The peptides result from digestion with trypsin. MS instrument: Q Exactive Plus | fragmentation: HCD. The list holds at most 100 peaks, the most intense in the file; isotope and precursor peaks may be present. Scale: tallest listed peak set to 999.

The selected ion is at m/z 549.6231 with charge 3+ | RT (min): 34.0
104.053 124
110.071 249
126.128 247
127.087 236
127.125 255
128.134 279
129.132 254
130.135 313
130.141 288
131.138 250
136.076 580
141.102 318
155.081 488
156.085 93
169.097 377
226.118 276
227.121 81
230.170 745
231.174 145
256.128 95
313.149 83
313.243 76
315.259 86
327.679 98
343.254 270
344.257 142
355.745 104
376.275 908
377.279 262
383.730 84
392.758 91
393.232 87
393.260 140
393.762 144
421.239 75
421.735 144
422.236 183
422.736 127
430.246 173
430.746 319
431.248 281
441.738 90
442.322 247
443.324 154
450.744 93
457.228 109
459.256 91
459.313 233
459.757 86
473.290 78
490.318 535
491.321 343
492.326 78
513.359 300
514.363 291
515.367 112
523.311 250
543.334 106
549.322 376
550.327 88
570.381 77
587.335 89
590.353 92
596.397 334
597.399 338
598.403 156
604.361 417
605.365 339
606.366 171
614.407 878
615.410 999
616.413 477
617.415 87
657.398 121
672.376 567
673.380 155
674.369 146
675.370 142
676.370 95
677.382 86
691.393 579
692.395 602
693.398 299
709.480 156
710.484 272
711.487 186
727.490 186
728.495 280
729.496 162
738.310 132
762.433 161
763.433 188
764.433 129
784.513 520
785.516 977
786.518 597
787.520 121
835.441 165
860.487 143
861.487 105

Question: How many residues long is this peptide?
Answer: 10 residues in total.

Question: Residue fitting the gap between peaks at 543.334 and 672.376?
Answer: Difference 129.042, in line with glutamate (E) (residue mass 129.043).

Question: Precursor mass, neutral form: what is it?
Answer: M = (m/z − 1.00728) × 3 = 1645.847 Da.

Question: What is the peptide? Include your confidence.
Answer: [+229.1629]-ELAEYASMM[+15.9949]K[+229.1629]
ID confidence: 0.98

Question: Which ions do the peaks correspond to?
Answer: 376.275: y1, 523.311: y2, 327.679: y3(2+), 543.334: b3, 672.376: b4, 835.441: b5, 459.313: y2-CH4SO, 590.353: y3-CH4SO, 677.382: y4-CH4SO, 104.053: imm(M), 136.076: imm(Y), 230.170: tag ion, 126.128: reporter ion, 127.125: reporter ion, 128.134: reporter ion, 129.132: reporter ion, 130.135: reporter ion, 130.141: reporter ion, 131.138: reporter ion, 231.174: tag ion iso1, 377.279: y1 iso1, 673.380: b4 iso1
Probably mixed in: [+229.1629]-IVATIGPASNNK[+229.1629]/3 at m/z 548.34, with 442.322: b2, 490.318: y2, 513.359: b3, 604.361: y3, 614.407: b4, 691.393: y4, 727.490: b5, 762.433: y5, 784.513: b6